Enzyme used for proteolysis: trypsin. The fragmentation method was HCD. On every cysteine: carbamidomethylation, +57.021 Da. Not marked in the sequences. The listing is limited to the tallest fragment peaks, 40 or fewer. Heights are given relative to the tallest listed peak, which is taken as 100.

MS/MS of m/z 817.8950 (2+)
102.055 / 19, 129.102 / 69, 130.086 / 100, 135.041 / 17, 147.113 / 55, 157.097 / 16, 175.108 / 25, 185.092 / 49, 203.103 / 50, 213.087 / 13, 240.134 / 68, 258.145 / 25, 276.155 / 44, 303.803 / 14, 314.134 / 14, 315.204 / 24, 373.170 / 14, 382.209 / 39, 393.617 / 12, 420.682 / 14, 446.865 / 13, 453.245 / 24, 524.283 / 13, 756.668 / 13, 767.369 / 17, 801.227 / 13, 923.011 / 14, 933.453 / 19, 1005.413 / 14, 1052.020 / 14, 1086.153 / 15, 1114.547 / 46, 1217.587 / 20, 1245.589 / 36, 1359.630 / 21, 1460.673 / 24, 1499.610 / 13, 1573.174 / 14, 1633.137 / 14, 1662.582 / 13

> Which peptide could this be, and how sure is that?
TTEEQLRQQMNEK (0.99)

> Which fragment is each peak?
E immonium at 102.055; y(1)-H2O at 129.102; y(1)-NH3 at 130.086; y(1) at 147.113; a(2) at 175.108; b(2)-H2O at 185.092; b(2) at 203.103; y(2)-H2O at 258.145; y(2) at 276.155; b(3)-H2O at 314.134; y(3)-NH3 at 373.170; y(12)++ at 767.369; y(7) at 933.453; b(9) at 1114.547; a(10) at 1217.587; b(10) at 1245.589; b(11) at 1359.630

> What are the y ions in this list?
y1, y2, y7 and y12.

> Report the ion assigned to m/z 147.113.
m/z 147.113 = y(1); the last residue (K), charge 1+.

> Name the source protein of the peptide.
Nucleoprotein TPR (Tpr, F6ZDS4), residues 1610 to 1622.

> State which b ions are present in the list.
b2, b9, b10 and b11.